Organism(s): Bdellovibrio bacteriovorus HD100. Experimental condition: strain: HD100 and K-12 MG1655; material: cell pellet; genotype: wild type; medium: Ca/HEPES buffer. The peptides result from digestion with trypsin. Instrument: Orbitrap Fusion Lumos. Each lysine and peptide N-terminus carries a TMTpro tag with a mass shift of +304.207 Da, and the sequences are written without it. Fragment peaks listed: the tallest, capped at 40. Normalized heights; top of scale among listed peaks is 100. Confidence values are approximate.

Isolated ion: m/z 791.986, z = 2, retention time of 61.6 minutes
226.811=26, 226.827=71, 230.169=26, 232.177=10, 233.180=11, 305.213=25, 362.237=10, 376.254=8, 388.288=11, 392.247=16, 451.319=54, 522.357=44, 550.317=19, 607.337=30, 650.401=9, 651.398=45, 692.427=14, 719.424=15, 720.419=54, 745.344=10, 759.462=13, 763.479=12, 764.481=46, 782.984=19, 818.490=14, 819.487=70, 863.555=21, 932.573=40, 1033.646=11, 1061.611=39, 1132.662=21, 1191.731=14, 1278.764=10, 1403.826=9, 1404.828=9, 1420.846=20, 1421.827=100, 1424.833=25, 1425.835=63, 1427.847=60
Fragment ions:
mz,ion
451.319,y1
522.357,y2
651.398,y3
764.481,y4
863.555,y5
1033.646,y7
1191.731,y9
392.247,b1
550.317,b3
607.337,b4
720.419,b5
819.487,b6
932.573,b7
1061.611,b8
1132.662,b9
692.427,a5
782.984,parent-H2O++
305.213,tag ion
Likeliest peptide: SGTGLVIEAK
Conf.: 0.50
Competing matches: SGTGIVIEAK, 0.50
Leucine and isoleucine cannot be told apart here.
Neutral mass: 1581.957 Da